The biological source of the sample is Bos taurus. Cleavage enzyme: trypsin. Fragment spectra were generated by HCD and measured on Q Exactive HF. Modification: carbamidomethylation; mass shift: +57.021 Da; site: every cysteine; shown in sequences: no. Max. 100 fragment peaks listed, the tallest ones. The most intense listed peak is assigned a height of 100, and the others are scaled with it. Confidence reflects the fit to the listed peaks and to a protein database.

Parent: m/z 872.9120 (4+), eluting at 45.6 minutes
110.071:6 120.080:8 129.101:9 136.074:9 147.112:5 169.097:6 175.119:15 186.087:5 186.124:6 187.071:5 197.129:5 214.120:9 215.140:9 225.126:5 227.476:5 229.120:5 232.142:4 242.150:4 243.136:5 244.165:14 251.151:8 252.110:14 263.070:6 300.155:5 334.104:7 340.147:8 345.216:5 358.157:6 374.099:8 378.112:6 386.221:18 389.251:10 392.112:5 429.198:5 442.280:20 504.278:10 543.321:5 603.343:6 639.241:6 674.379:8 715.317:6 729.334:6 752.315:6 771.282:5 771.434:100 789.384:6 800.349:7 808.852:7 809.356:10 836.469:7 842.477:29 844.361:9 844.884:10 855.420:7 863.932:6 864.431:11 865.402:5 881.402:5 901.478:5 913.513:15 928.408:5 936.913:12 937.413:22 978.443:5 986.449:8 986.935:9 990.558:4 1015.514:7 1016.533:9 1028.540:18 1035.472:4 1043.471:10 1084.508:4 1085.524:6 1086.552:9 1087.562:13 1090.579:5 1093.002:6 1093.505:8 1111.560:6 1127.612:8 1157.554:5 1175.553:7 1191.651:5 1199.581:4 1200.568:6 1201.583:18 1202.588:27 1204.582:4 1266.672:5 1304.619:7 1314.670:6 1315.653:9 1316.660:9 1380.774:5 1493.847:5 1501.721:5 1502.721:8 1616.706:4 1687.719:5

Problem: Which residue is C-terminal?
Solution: It is arginine (R).

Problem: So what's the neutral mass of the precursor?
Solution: The neutral mass is 3487.619 Da, from (m/z − 1.00728) × 4.

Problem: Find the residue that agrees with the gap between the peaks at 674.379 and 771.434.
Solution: gap=97.055; residue=proline (P); residue mass=97.053

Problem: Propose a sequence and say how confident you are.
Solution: NHEEEMKEFSNQLAGQVNVEM(ox)DAAPAVDLTR, 0.99

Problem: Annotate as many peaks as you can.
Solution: 175.119 y1, 389.251 y3, 504.278 y4, 603.343 y5, 674.379 y6, 771.434 y7, 386.221 y7^2, 842.477 y8, 913.513 y9, 1028.540 y10, 1175.553 y11, 1304.619 y12, 252.110 b2, 639.241 b5, 752.315 b12^2, 1616.706 b13, 808.852 b13^2, 1687.719 b14, 844.361 b14^2, 936.913 b16^2, 986.449 b17^2, 1043.471 b18^2, 1093.002 b19^2, 186.124 y3-18^2, 1157.554 y11-18, 863.932 y16-18^2, 864.431 y16-17^2, 800.349 b13-17^2, 928.408 b16-17^2, 1084.508 b19-17^2, 169.097 int AP, 186.087 int GQ, 187.071 int DA, 197.129 int LT-18, 214.120 int VN, 215.140 int LT, 229.120 int VE, 242.150 int QL, 263.070 int M(ox)D, 334.104 int M(ox)DA, 374.099 int EM(ox)D-18, 392.112 int EM(ox)D, 110.071 imm H, 120.080 imm F, 809.356 b13^2 M+1, 937.413 b16^2 M+1, 1093.505 b19^2 M+1

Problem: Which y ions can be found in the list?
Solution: y1, y3, y4, y5, y6, y7, y8, y9, y10, y11 and y12.

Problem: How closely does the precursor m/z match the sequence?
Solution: The calculated m/z comes out at 872.9069, for an error of +5.9 ppm.

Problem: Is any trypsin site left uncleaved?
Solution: No cut occurred after K7, so the count is 1.